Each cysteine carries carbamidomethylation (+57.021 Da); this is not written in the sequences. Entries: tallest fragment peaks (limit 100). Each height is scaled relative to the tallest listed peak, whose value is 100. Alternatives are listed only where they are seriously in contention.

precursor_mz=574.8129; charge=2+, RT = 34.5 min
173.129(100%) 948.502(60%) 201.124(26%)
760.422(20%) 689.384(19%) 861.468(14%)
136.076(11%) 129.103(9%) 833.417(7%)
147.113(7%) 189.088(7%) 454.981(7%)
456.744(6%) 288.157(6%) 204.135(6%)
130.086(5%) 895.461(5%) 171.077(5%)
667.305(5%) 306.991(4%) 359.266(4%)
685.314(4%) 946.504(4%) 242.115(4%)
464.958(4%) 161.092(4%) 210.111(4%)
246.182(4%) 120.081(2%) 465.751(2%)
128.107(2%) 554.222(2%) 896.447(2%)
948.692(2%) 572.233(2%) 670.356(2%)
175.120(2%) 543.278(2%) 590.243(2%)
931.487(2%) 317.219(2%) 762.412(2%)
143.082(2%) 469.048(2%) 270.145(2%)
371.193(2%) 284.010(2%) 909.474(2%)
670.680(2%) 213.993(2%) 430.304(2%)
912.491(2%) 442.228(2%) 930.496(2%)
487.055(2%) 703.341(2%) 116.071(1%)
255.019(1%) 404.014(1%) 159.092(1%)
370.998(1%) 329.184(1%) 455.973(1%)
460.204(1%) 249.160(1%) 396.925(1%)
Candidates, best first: {"SISTADGSALVK": 0.99}
Chemical formula: C48H85N13O19; Monoisotopic mass: 1147.6085 Da; Protein match: Exosome complex component RRP43 (EXOSC8, Q96B26); Species: Homo sapiens; Measured neutral mass: 1147.611 Da
Identified fragments: {"y1 +K": 147.113, "y2 +V": 246.182, "y3 +L": 359.266, "y4 +A": 430.304, "y7 +DGS": 689.384, "y8 +A": 760.422, "y9 +T": 861.468, "y10 +S": 948.502, "b2 +SI": 201.124, "b3 +S": 288.157, "y1-H2O": 129.103, "y1-NH3": 130.086, "y10-H2O": 930.496, "y10-H2O++": 465.751, "b3-H2O": 270.145, "b4-H2O": 371.193, "b5-H2O": 442.228, "a2": 173.129, "int. ST-CO": 161.092, "int. ST-H2O": 171.077, "int. ST": 189.088, "int. GSAL": 329.184}

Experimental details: Species: Homo sapiens. Ions fragmented via HCD.